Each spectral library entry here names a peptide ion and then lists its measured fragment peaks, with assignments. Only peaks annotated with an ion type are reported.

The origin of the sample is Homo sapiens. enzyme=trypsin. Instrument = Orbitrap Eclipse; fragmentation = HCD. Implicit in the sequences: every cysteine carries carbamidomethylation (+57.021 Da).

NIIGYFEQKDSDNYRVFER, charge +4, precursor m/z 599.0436
120.080	11	F immonium
136.076	21	Y immonium
175.119	8	y1
193.098	8	internal GY-CO
200.139	100	a2
221.091	6	internal GY
228.134	33	b2
492.259	26	y7++
593.286	22	y9++
611.625	30	y14+++
650.800	14	y10++
651.305	17	y10++ 13C
665.983	25	y15+++
684.988	81	y16+++
714.849	26	y11++
722.682	79	y17+++
778.878	34	y12++
834.892	8	y13-NH3++
843.402	32	y13++
916.935	34	y14++
1026.969	14	y16++
Match confidence: secure